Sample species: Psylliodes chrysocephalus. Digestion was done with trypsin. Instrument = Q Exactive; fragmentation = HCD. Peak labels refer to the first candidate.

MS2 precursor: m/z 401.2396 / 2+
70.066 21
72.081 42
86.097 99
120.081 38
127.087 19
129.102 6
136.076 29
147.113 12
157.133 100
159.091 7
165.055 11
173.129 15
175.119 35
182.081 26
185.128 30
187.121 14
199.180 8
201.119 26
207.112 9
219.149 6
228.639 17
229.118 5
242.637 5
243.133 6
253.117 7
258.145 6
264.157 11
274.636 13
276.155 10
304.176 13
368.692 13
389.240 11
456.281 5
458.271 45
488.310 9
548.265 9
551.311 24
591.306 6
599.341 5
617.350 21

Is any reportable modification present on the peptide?
Modifications to report: none.

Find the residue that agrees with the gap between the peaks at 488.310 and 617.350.
The peaks are 129.040 apart, matching glutamate (E) with residue mass 129.043.

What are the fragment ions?
157.133 [a2], 86.097 [L/I immonium], 72.081 [V immonium], 185.128 [b2], 617.350 [y5], 147.113 [y1], 389.240 [y3], 276.155 [y2], 488.310 [y4], 258.145 [y2-H2O], 129.102 [y1-H2O], 243.133 [int. LE], 599.341 [y5-H2O], 229.118 [int. EV]

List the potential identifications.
{"ALEVLEK": 0.99}

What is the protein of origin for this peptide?
Chaperonin (PSYICH_LOCUS12621, A0A9P0D070), residues 129 to 135.

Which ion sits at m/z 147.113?
m/z 147.113 corresponds to y1, i.e. the last residue (K), charge 1+.

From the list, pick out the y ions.
y1, y2, y3, y4 and y5.

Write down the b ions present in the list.
b2.